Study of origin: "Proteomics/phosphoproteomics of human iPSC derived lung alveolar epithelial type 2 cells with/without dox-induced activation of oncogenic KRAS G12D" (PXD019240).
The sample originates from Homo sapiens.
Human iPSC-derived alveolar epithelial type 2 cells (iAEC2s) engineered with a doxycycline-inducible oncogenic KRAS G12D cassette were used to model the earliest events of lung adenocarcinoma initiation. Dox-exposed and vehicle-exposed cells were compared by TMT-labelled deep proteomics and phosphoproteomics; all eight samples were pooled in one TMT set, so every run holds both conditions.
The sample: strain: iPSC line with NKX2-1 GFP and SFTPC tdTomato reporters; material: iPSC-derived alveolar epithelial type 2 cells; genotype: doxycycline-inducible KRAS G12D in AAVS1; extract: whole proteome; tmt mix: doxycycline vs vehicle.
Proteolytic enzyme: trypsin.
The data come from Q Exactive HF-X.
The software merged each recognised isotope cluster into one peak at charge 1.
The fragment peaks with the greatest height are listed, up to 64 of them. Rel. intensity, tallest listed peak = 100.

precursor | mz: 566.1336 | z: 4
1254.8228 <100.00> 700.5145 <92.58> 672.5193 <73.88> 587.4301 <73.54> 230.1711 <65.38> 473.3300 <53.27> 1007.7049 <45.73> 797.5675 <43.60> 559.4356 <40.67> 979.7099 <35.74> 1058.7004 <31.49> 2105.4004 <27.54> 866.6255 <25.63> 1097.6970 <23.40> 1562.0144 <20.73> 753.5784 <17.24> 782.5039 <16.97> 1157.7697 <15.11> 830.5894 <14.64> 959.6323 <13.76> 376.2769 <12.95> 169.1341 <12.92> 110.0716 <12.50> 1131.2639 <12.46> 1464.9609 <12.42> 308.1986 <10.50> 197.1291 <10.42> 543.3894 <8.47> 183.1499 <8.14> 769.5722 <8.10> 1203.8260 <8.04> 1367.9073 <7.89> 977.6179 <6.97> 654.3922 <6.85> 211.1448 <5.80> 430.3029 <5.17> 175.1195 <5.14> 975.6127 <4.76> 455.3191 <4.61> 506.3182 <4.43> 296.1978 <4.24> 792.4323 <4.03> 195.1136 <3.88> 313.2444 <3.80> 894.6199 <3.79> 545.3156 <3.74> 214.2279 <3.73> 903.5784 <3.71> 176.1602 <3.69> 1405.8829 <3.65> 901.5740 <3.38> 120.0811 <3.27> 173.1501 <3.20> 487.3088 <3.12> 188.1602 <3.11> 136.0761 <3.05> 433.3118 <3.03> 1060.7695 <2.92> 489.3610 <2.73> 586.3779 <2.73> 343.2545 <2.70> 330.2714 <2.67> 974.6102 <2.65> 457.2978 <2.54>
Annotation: int(PV-CO) = 169.1341, int(LP-CO) = 183.1499, int(PP) = 195.1136, int(PV) = 197.1291, int(LP) = 211.1448, tag ion = 230.1711, int(PVV) = 296.1978, int(LPP) = 308.1986, y1 = 376.2769, y2-H2O = 455.3191, y2 = 473.3300, int(EK(+229.16)) = 487.3088, a1 = 559.4356, int(VEK(+229.16)) = 586.3779, b1 = 587.4301, a2 = 672.5193, b2 = 700.5145, a3 = 769.5722, int(PVVEK(+229.16)) = 782.5039, b3 = 797.5675, y3 = 830.5894, a4 = 866.6255, b4 = 894.6199, y4 = 959.6323, a5 = 979.7099, b5 = 1007.7049, y5 = 1058.7004, precursor++ = 1131.2639, y6 = 1157.7697, b7 = 1203.8260, y7 = 1254.8228, y8 = 1367.9073, y9 = 1464.9609, y10 = 1562.0144
Proposed peptide: (+229.16)-K(+229.16)LPPLPVVEK(+229.16)PK(+229.16)
Estimated confidence: almost certain
Mods: a TMT 6/10/11-plex tag on the N-terminus, a TMT 6/10/11-plex tag on K1, a TMT 6/10/11-plex tag on K10 and a TMT 6/10/11-plex tag on K12
Elemental formula: C97[13C]16H193N19[15N]4O23
Cleavages seen: 11 of 11
Source protein: Double-stranded RNA-binding protein Staufen homolog 2 (STAU2, Q9NUL3)
Protein positions: 274-285
Organism: Homo sapiens